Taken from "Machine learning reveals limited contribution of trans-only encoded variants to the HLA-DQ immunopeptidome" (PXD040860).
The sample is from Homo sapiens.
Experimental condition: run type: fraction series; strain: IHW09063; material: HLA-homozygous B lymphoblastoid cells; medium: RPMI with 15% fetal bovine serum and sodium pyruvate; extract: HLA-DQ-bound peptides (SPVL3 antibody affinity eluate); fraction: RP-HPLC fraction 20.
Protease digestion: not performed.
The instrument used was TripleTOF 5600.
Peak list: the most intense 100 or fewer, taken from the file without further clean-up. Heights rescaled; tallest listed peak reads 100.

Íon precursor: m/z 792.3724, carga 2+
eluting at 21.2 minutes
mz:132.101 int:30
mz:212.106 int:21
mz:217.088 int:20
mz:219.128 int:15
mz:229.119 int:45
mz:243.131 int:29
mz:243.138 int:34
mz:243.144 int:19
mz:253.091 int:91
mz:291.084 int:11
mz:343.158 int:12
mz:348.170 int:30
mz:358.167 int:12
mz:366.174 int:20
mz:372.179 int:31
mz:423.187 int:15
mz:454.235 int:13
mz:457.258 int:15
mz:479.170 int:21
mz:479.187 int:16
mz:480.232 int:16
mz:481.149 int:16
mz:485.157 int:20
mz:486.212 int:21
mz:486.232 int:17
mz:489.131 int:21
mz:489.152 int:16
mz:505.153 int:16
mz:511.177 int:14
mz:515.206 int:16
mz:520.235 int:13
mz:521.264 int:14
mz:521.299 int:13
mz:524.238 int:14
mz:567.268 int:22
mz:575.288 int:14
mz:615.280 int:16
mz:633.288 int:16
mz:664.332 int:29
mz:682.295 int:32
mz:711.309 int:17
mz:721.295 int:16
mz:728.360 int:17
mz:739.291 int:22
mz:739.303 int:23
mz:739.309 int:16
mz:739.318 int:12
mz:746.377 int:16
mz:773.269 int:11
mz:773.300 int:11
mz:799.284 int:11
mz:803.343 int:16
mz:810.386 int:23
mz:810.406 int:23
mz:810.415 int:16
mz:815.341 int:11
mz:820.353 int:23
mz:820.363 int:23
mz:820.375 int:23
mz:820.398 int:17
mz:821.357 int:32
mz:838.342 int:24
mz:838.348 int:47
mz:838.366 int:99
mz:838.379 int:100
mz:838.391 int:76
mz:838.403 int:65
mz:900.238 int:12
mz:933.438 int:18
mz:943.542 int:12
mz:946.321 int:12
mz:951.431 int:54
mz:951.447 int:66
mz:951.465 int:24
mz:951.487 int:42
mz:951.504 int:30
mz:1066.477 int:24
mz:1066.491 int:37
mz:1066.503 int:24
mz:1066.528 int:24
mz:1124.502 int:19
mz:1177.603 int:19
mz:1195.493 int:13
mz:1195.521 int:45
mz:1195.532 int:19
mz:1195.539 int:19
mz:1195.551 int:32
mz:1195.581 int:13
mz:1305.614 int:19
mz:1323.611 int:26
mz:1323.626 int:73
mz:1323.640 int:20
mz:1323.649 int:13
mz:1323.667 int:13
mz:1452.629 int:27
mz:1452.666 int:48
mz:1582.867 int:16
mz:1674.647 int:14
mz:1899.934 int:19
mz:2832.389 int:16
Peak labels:
mz,ion
132.101,y1 +L
633.288,y5
746.377,y6 +L
253.091,b2 +HD
366.174,b3 +I
480.232,b4 +N
567.268,b5 +S
682.295,b6 +D
739.303,b7 +G
838.366,b8 +V
951.447,b9 +L
1066.477,b10 +D
1195.521,b11 +E
1323.611,b12 +Q
1452.629,b13 +E
243.131,y2-H2O
372.179,y3-NH3
615.280,y5-H2O
728.360,y6-H2O
348.170,b3-H2O
721.295,b7-H2O
820.363,b8-H2O
821.357,b8-NH3
933.438,b9-H2O
1305.614,b12-H2O
711.309,a7
810.386,a8
343.158,internal-DIN
358.167,internal-LDE
Sequence: HDINSDGVLDEQEL (near certain)
Modifications: none
Molecular formula: C65H102N18O28
Mass error: +12.1 ppm
Share of listed intensity explained: 34%
Bond coverage: 12 of 13
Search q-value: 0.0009
From protein: Nucleobindin-1 (NUCB1, Q02818)
Measured neutral mass: 1582.730 Da
Order taken from the database: H1-D2